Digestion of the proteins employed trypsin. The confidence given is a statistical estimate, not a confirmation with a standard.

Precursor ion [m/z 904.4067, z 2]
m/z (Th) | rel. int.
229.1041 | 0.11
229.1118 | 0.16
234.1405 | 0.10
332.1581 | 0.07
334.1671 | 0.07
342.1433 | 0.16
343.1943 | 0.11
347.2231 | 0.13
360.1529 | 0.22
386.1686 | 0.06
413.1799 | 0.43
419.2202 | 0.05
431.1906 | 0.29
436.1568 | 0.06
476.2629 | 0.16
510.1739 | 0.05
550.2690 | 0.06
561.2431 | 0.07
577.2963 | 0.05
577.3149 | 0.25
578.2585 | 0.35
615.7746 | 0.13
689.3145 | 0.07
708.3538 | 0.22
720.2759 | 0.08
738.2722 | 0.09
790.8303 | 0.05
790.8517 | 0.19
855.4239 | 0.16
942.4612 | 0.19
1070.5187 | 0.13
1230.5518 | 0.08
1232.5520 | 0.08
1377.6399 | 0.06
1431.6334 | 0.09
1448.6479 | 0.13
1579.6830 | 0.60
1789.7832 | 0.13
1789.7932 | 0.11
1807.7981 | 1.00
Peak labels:
mz,ion
234.1405,y2 +SK
347.2231,y3 +L
476.2629,y4 +E
577.3149,y5 +T
708.3538,y6 +M
855.4239,y7 +F
942.4612,y8 +S
1070.5187,y9 +Q
1230.5518,y10 +C(+57.02)
615.7746,y10^2
1377.6399,y11 +F
689.3145,y11^2
1448.6479,y12 +A
1579.6830,y13 +M
360.1529,b3 +EVM
431.1906,b4 +A
578.2585,b5 +F
419.2202,y7-H2O^2
1431.6334,y12-NH3
342.1433,b3-H2O
413.1799,b4-H2O
720.2759,b6-H2O
332.1581,a3
550.2690,a5
1807.7981,parent
Peptide: EVMAFC(+57.02)QSFMTELSK, 0.99
Modifications: carbamidomethylation on C6 | Elemental formula: C78H122N18O25S3 | Monoisotopic mass: 1806.7991 Da | Mass error: -0.1 ppm | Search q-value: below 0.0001 | Measured neutral mass: 1806.799 Da | Stretches of unproven order: E1-V2, S14-K15